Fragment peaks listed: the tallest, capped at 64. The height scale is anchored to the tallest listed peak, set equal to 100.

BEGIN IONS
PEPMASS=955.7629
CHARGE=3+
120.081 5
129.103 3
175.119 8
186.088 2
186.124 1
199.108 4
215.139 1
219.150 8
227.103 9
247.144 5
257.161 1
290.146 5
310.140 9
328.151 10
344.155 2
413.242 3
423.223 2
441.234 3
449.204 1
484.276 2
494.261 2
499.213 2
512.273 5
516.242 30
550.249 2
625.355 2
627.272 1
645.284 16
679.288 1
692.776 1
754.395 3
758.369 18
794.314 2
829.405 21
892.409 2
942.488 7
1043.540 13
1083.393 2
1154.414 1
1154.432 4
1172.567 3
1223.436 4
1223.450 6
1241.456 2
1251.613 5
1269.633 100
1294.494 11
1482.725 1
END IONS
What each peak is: {"175.119": "y1 +R", "290.146": "y2 +D", "516.242": "y4 +PE", "645.284": "y5 +E", "758.369": "y6 +L", "829.405": "y7 +A", "942.488": "y8 +L", "1043.540": "y9 +T", "1172.567": "y10 +E", "1269.633": "y11 +P", "1482.725": "y14 +GGV", "247.144": "b2 +FV", "449.204": "b4 +SD", "550.249": "b5 +T", "679.288": "b6 +E", "794.314": "b7 +D", "1083.393": "b9 +C(pam)D", "1154.432": "b10 +A", "1241.456": "b11 +S", "499.213": "y4-NH3", "627.272": "y5-H2O", "1251.613": "y11-H2O", "1223.450": "b11-H2O", "1294.494": "b12-H2O", "219.150": "a2", "186.088": "internal-AGG", "199.108": "internal-PE-CO", "215.139": "internal-TL", "227.103": "internal-PE", "310.140": "internal-PET-H2O", "328.151": "internal-PET", "441.234": "internal-PETL", "512.273": "internal-PETLA", "625.355": "internal-PETLAL", "120.081": "Imm-F"}
Call: FVSDTEDC(pam)DASAAGGVPETLALEPEDR (confidence 70%)
Measured neutral mass: 2864.267 Da

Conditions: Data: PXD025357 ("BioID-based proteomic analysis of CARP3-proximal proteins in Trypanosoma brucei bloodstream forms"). The sample comes from Trypanosoma brucei. Sample details: material: cells; time: bloodstream form. The digest was prepared with trypsin. Spectrometer: Q Exactive. Fragments with a clear isotope pattern were recalculated as singly charged ions.